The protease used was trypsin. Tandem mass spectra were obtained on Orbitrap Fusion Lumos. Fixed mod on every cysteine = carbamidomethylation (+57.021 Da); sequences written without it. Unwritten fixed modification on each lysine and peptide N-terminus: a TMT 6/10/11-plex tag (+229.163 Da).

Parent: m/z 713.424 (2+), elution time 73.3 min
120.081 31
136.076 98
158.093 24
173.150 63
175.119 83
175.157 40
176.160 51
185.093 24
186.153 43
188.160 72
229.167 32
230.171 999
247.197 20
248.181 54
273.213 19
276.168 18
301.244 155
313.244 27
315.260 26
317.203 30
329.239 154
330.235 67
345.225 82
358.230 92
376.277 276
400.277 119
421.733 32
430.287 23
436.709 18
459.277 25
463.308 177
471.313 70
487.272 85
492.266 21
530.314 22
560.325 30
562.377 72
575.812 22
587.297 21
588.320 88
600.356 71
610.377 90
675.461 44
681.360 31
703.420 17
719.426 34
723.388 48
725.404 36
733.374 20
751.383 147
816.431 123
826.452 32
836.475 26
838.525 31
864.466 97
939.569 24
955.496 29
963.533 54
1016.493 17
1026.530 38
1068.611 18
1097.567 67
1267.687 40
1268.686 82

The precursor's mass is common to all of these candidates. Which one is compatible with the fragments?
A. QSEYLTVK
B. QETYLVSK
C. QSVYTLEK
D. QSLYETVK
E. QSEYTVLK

Selected: B, QETYLVSK. Matches among the b and y ions: 3 for A, 13 for B, 3 for C, 3 for D and 3 for E.

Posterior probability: 99%
Peak labels:
376.28  y1 +K
463.31  y2 +S
562.38  y3 +V
675.46  y4 +L
838.53  y5 +Y
939.57  y6 +T
1068.61  y7 +E
358.23  b1 +Q
487.27  b2 +E
588.32  b3 +T
751.38  b4 +Y
864.47  b5 +L
963.53  b6 +V
733.37  b4-H2O
330.24  a1
459.28  a2
560.33  a3
723.39  a4
836.48  a5
136.08  Y immonium
230.17  tag ion
Apparently also in the isolation window: VAAETDFSK, 2+, precursor 713.41. Ions: b2 400.28, b3 471.31, b4 600.36, y3 610.38, y4 725.40, b6 816.43, y5 826.45, y6 955.50, y7 1026.53, y8 1097.57